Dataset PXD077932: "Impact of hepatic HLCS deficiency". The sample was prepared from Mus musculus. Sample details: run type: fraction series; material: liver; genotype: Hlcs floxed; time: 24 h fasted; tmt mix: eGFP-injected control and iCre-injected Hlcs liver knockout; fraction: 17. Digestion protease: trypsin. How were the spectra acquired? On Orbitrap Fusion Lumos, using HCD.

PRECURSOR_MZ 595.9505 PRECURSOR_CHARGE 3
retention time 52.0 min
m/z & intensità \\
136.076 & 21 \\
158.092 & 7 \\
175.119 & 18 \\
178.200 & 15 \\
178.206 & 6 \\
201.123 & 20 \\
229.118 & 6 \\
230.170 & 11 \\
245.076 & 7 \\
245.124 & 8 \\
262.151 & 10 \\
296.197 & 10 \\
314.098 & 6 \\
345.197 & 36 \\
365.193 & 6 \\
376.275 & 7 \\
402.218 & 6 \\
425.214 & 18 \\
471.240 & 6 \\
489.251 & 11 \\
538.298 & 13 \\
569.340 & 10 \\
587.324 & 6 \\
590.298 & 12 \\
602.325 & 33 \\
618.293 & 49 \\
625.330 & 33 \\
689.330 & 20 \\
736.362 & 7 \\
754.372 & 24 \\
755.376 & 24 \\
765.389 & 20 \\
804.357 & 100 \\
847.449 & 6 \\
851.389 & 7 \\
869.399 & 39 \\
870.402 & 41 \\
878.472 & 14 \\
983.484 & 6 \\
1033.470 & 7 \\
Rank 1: (+229.16)-N(+0.98)GSEADIDESLYSR
Confidence: 0.99
Formula: C71[13C]4H117N18[15N]O31
Calculated mass: 1784.8267 Da
Cleavages seen: 13 of 13
From protein: Ubiquitin-like modifier-activating enzyme 1 (Uba1, Q02053)
Location: 44-57
Organism: Mus musculus
Precursor neutral mass: 1784.830 Da
Residues whose order the peaks leave open: none
What each peak is:
| m/z | ion |
|---|---|
| 175.119 | y1 |
| 262.151 | y2 |
| 425.214 | y3 |
| 538.298 | y4 |
| 625.330 | y5 |
| 754.372 | y6 |
| 869.399 | y7 |
| 345.197 | b1 |
| 402.218 | b2 |
| 489.251 | b3 |
| 618.293 | b4 |
| 689.330 | b5 |
| 804.357 | b6 |
| 158.092 | y1-17 |
| 245.124 | y2-17 |
| 736.362 | y6-18 |
| 851.389 | y7-18 |
| 471.240 | b3-18 |
| 590.298 | a4 |
| 201.123 | internal SL |
| 229.118 | internal DI |
| 245.076 | internal DE |
| 136.076 | immonium Y |
| 230.170 | whole tag |
| 870.402 | y7 13C |